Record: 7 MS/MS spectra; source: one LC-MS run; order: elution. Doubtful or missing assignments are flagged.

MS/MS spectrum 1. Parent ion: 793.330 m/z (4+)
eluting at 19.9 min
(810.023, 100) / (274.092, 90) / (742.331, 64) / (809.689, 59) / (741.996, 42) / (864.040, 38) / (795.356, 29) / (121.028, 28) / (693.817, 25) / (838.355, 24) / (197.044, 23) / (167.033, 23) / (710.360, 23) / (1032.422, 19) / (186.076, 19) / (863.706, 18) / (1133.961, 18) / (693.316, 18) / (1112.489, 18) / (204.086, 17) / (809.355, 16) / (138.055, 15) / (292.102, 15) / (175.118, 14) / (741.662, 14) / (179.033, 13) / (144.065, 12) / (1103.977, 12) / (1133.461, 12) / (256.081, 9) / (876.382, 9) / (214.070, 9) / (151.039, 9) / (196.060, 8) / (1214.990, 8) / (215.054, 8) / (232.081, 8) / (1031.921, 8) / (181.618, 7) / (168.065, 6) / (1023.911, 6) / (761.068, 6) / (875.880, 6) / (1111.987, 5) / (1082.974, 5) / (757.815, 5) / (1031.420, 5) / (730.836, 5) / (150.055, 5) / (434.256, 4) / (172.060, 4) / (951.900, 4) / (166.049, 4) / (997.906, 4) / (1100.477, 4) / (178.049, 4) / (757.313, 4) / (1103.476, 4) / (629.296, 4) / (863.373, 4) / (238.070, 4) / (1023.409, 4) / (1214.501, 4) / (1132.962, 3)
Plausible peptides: not identified

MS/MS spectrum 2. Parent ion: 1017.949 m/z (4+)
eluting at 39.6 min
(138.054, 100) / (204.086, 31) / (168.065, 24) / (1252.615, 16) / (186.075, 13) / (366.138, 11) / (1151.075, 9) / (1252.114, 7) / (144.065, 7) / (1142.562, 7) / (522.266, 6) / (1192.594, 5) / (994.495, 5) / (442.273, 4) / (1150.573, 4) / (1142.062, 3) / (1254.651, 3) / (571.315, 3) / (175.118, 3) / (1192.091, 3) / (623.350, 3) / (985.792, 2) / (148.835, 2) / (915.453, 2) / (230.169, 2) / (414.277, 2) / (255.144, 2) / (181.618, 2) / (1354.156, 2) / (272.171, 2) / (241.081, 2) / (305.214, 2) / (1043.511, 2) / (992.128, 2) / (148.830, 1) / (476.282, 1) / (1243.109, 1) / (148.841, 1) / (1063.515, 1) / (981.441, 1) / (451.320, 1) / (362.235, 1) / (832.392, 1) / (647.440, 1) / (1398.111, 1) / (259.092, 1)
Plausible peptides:
1) [TMTpro]-HENTSSSPIQYEFSLTR carrying about 1769 Da of N-glycan of unsettled composition (prob. 90%)
Explained peaks:
y1 175.118
y4 476.282
y5 623.350
y7 915.453
y8 1043.511
b1 442.273
b2 571.315
b16²⁺ 1063.515
a1 414.277
HexNAc fragment 138.054
HexNAc fragment 144.065
HexNAc-2H2O 168.065
HexNAc-H2O 186.075
HexNAc 204.086
HexHexNAc 366.138
Y0²⁺ 1150.573
Y1²⁺ 1252.114
tag ion 305.214
Y0²⁺ isotope 1151.075
Y1²⁺ isotope 1252.615

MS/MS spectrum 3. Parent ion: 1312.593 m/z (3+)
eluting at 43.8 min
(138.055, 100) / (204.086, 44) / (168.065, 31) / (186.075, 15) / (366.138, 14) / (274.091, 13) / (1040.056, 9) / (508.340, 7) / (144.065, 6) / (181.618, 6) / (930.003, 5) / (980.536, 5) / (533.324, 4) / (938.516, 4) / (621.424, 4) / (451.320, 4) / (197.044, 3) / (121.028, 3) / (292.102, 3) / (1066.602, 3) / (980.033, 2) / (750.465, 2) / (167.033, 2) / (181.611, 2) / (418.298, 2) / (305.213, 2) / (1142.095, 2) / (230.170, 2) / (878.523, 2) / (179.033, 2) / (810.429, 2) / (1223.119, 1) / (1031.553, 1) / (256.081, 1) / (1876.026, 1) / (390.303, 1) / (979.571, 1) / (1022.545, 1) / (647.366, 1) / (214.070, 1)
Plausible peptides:
1) [TMTpro]-LDNYSTQELGK[TMTpro], glycosylated (about 2060 Da of glycan, composition uncertain) (prob. 90%)
Explained peaks:
y1 451.320
y2 508.340
y3 621.424
y4 750.465
y5 878.523
y6 979.571
y7 1066.602
b1 418.298
b2 533.324
b3 647.366
b4 810.429
a1 390.303
HexNAc fragment 138.055
HexNAc fragment 144.065
HexNAc-2H2O 168.065
HexNAc-H2O 186.075
HexNAc 204.086
NeuAc-H2O 274.091
NeuAc 292.102
HexHexNAc 366.138
Y0²⁺ 938.516
Y1²⁺ 1040.056
Y0 1876.026
tag ion 305.213

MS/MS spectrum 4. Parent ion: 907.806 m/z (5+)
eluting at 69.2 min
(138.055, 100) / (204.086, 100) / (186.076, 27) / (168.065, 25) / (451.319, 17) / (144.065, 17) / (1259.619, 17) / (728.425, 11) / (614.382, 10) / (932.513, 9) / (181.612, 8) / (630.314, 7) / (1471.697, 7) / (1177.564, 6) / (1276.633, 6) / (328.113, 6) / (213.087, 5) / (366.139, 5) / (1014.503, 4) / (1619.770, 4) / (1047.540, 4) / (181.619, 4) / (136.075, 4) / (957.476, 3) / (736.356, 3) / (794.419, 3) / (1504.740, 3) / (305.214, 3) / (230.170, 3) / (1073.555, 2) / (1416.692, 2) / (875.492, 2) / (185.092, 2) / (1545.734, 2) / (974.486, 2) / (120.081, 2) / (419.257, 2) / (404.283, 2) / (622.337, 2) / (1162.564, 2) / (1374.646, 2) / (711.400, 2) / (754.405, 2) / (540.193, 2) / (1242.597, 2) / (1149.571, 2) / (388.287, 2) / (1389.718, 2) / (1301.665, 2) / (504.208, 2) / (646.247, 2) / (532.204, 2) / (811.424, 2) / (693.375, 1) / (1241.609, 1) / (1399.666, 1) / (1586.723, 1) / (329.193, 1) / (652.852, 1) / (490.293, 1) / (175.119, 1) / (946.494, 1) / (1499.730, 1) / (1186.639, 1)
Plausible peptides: unassigned

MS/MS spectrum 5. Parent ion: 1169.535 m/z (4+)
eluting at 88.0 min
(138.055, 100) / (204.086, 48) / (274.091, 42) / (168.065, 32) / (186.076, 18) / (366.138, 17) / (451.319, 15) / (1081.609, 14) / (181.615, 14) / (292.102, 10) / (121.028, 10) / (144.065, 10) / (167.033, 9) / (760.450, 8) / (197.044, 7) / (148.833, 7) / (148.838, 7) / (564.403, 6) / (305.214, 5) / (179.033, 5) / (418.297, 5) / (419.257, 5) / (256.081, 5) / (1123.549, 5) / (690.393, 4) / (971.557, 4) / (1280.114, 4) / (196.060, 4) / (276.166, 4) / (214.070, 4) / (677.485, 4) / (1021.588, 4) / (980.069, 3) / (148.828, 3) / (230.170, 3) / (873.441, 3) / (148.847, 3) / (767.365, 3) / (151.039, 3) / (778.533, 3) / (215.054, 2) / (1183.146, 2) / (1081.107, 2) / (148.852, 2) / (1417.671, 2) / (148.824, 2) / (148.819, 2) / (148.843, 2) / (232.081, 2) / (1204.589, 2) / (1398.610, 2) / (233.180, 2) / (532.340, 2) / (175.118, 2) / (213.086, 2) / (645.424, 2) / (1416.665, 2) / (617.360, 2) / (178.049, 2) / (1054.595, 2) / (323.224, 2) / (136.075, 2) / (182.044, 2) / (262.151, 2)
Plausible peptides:
1) [TMTpro]-LNLDGSNYTLLK[TMTpro], glycosylated (about 2716 Da of glycan, composition uncertain) (prob. 90%)
Explained peaks:
y1 451.319
y2 564.403
y3 677.485
y4 778.533
b1 418.297
b2 532.340
b3 645.424
b4 760.450
HexNAc fragment 138.055
HexNAc fragment 144.065
HexNAc-2H2O 168.065
HexNAc-H2O 186.076
HexNAc 204.086
NeuAc-H2O 274.091
NeuAc 292.102
HexHexNAc 366.138
Y0²⁺ 980.069
Y1²⁺ 1081.609
Y2²⁺ 1183.146
imm(Y) 136.075
tag ion 305.214

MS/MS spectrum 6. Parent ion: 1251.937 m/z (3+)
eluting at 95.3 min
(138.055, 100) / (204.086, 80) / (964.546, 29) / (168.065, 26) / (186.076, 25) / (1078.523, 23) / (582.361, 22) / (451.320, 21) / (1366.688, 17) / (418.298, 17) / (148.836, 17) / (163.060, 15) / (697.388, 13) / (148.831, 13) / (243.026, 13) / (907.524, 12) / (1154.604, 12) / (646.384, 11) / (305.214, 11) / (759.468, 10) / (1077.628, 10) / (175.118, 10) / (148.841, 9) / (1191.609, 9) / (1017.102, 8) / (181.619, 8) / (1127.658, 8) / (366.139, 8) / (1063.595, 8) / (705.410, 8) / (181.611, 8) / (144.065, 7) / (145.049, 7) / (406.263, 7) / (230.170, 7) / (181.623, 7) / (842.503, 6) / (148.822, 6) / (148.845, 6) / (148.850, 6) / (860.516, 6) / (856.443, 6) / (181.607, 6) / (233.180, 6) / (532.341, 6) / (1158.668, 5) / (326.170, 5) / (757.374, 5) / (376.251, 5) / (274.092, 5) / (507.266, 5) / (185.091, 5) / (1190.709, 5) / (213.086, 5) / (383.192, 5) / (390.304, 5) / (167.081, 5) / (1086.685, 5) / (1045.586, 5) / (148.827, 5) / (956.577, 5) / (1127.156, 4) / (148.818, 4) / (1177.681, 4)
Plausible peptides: none found

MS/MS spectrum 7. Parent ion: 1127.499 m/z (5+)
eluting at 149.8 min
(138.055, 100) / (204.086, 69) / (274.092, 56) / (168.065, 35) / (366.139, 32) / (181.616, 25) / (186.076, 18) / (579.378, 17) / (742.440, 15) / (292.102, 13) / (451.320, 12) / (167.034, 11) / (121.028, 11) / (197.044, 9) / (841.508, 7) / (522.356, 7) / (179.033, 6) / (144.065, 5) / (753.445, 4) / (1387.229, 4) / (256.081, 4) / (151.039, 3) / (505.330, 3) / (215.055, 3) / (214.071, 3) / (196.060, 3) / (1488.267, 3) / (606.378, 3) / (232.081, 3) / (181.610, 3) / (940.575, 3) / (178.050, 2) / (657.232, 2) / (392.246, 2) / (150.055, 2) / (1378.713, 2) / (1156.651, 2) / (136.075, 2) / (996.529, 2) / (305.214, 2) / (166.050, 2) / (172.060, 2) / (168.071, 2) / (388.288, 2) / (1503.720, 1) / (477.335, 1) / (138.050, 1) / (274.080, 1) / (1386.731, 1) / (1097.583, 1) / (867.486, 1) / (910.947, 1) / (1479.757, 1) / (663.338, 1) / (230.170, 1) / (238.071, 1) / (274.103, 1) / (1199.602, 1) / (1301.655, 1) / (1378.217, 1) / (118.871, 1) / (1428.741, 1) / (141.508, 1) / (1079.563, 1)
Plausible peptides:
1) [TMTpro]-SITFN[Glycan:HexNAc5Hex6NeuAc3]ETYQDISEVVYGAK[TMTpro] (prob. 90%)
Explained peaks:
y1 451.320
y2 522.356
y3 579.378
y4 742.440
y5 841.508
y6 940.575
y8 1156.651
b1 392.246
b2 505.330
b3 606.378
b4 753.445
b5 867.486
b6 996.529
b7 1097.583
b10 1503.720
b7-H2O 1079.563
a2 477.335
HexNAc fragment 138.055
HexNAc fragment 144.065
HexNAc-2H2O 168.065
HexNAc-H2O 186.076
HexNAc 204.086
NeuAc-H2O 274.092
NeuAc 292.102
HexHexNAc 366.139
HexHexNAcNeuAc 657.232
Y0²⁺ 1386.731
Y1²⁺ 1488.267
imm(Y) 136.075
tag ion 305.214
Y0²⁺ isotope 1387.229

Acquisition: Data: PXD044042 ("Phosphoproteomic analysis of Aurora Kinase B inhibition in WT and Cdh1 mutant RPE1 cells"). This one is from Homo sapiens. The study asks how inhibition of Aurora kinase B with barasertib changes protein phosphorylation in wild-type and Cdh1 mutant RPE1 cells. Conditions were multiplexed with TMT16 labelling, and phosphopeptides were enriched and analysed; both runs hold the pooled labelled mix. Urea lysis, reduction/alkylation, LysC/trypsin digestion, TMT16 labelling, pooling, Fe-NTA phosphopeptide enrichment, StageTip desalting; hrMS2 on Orbitrap Eclipse (flow-through fractionated by basic reverse phase for RTS-SPS-MS3). Sample conditions: strain: RPE1; material: cells; tmt mix: wild type and Cdh1 mutant, barasertib and untreated. Proteolysis: trypsin. Data were collected with HCD fragmentation on Orbitrap Eclipse.